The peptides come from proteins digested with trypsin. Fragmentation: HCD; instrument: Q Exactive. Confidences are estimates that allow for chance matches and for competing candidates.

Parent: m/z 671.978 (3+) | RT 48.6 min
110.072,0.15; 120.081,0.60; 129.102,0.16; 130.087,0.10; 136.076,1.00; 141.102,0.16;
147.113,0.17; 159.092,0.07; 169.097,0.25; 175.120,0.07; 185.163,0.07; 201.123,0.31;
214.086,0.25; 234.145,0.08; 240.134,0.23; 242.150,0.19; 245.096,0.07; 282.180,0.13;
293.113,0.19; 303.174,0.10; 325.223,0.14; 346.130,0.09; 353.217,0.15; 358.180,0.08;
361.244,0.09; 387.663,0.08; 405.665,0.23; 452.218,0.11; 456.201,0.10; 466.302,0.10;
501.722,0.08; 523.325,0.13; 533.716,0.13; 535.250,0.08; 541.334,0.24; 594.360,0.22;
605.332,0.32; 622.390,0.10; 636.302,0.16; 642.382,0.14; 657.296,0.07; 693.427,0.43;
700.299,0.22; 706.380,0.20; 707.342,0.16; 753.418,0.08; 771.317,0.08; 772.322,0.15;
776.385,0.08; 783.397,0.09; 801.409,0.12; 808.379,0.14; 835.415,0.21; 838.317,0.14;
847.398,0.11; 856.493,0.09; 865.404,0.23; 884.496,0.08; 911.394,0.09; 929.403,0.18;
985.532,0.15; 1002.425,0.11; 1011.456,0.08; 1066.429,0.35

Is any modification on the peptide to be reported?
Yes. On the peptide: oxidation on M2 and oxidation on M14.

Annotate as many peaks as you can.
147.11 -> y(1) +K; 361.24 -> y(3) +LT; 605.33 -> y(5) +PM(ox); 303.17 -> y(5)^2; 706.38 -> y(6) +T; 835.42 -> y(7) +E; 346.13 -> b(6)^2; 838.32 -> b(7) +F; 1066.43 -> b(9) +LD; 533.72 -> b(9)^2; 129.10 -> y(1)-H2O; 130.09 -> y(1)-NH3; 541.33 -> y(5)-CH4SO; 642.38 -> y(6)-CH4SO; 1002.43 -> b(9)-CH4SO; 358.18 -> internal PM(ox)L; 110.07 -> H immonium; 120.08 -> F immonium

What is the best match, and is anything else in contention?
FM(ox)DSHGFLDIETPM(ox)LTK
Confidence: strong, 90%

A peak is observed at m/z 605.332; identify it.
m/z 605.332 is y(5): the last 5 residues (PMLTK), charge 1+.

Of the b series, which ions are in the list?
b6, b7 and b9.

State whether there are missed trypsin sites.
None present.

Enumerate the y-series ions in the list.
y1, y3, y5, y6 and y7.